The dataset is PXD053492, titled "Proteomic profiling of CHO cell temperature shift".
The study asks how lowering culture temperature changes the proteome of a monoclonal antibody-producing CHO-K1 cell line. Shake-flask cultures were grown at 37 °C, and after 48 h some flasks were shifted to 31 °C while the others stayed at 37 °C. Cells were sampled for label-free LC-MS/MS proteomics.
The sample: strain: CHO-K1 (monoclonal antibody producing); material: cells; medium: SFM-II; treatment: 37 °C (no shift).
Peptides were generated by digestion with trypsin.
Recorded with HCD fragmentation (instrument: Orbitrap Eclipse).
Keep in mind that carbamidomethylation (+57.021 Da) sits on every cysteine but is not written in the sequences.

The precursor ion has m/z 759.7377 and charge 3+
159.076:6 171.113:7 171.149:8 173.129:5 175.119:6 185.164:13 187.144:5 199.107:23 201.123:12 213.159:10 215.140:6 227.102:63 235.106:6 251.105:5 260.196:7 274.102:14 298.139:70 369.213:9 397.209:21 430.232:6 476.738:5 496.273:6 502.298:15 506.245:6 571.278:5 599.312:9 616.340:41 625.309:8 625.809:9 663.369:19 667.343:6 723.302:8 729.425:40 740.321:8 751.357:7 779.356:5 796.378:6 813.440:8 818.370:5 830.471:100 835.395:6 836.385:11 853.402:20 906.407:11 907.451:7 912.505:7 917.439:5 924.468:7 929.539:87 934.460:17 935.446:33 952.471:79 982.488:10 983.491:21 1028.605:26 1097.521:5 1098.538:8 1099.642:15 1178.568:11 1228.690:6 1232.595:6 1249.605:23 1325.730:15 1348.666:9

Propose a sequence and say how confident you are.
VLNGPEGEGVPEAVVTLNNQIK [near certain]

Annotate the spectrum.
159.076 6 none
171.113 7 int AV
171.149 8 none
173.129 5 int VT-CO
175.119 6 none
185.164 13 a2
187.144 5 int TL-CO
199.107 23 int PE-CO
201.123 12 int VT
213.159 10 b2
215.140 6 int TL
227.102 63 int PE
235.106 6 none
251.105 5 none
260.196 7 y2
274.102 14 none
298.139 70 int PEA
369.213 9 none
397.209 21 int VPEA
430.232 6 none
476.738 5 none
496.273 6 int PEAVV
502.298 15 y4
506.245 6 none
571.278 5 none
599.312 9 y5-NH3
616.340 41 y5
625.309 8 none
625.809 9 none
663.369 19 y12++
667.343 6 b7
723.302 8 none
729.425 40 y6
740.321 8 none
751.357 7 none
779.356 5 b8-NH3
796.378 6 b8
813.440 8 y7-NH3
818.370 5 none
830.471 100 y7
835.395 6 b9-H2O
836.385 11 b9-NH3
853.402 20 b9
906.407 11 none
907.451 7 none
912.505 7 y8-NH3
917.439 5 none
924.468 7 none
929.539 87 y8
934.460 17 b10-H2O
935.446 33 b10-NH3
952.471 79 b10
982.488 10 none
983.491 21 none
1028.605 26 y9
1097.521 5 none
1098.538 8 none
1099.642 15 y10
1178.568 11 b12
1228.690 6 y11
1232.595 6 none
1249.605 23 b13
1325.730 15 y12
1348.666 9 b14

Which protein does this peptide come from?
Nodal modulator 1 (LOC100752363, A0A3L7HFY2), residues 330 to 351 (other genes whose proteins hold it: 1).

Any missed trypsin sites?
None.